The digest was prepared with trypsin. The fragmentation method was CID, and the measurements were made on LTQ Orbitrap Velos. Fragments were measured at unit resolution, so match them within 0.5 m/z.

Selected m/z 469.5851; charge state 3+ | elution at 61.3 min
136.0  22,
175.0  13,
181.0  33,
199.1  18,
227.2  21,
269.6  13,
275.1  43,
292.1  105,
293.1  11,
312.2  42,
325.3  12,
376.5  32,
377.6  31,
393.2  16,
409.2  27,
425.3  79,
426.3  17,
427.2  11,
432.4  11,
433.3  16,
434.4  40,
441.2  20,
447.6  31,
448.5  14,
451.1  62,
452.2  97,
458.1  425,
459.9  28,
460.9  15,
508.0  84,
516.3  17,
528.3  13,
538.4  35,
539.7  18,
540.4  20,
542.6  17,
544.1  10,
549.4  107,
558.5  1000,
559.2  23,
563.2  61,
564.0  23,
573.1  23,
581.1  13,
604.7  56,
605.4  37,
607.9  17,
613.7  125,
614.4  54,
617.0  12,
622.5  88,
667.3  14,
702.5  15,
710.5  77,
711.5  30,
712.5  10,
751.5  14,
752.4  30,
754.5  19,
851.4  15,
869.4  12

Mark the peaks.
y2 +HR 312.2
y3 +I 425.3
y4 +L 538.4
y7^2 +LSE 434.4
y8^2 +F 508.0
y9^2 +T 558.5
y10^2 +Q 622.5
b2 +YQ 292.1
b4 +TF 540.4
y9-18^2 549.4
b2-17 275.1
y10-18^2 or y10-17^2 613.7
y3+i 426.3

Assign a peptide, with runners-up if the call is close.
1. YQTFLSELIHR [0.99]

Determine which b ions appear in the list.
b2 and b4.